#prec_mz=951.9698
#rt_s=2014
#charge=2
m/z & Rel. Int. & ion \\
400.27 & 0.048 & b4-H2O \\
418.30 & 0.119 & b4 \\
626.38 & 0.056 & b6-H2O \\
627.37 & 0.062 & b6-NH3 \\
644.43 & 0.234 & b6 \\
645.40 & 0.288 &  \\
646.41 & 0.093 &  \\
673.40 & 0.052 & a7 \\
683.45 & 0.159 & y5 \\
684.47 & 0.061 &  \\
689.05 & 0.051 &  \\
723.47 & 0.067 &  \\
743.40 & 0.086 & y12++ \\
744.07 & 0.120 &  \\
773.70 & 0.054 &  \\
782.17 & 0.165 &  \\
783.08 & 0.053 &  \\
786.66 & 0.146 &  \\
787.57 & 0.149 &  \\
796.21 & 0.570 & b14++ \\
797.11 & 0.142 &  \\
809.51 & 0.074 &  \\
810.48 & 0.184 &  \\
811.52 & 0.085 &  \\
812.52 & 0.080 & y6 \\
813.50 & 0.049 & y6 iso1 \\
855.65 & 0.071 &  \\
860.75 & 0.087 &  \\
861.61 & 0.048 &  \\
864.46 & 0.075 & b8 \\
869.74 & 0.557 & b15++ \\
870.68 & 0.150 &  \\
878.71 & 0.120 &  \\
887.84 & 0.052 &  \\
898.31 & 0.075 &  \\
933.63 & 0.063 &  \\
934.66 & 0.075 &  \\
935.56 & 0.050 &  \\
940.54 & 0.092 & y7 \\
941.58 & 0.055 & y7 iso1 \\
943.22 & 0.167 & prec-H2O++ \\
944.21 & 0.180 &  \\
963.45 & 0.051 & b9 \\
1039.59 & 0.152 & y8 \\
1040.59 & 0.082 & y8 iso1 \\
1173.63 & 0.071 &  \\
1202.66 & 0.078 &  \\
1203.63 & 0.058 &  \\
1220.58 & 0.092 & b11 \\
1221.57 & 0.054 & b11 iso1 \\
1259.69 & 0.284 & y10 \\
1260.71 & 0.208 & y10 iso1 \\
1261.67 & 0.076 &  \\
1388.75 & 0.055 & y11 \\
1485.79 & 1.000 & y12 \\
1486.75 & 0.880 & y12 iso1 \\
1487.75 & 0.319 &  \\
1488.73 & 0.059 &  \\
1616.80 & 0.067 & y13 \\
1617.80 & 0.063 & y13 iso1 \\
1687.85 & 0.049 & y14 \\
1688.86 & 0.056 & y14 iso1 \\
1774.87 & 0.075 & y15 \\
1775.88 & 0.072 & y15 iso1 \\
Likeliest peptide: KSAMPEGYVQERTIFF - 99%
Modifications: none; Precursor error: -5.0 ppm; Explained intensity: 63%; Cleavages seen: 12 of 15; Precursor neutral mass: 1901.925 Da

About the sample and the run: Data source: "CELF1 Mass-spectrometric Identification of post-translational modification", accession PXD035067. The sample was taken from Homo sapiens. Sample conditions: strain: MCF-10A; material: cells, GFP-CELF1 immunoprecipitate gel band; genotype: overexpression of GFP-tagged wild-type CELF1; extract: chymotrypsin digest. Peptides were generated by digestion with chymotrypsin. Note that the data were acquired on Orbitrap Fusion Lumos with CID fragmentation. Fragment tolerance: 0.5 m/z.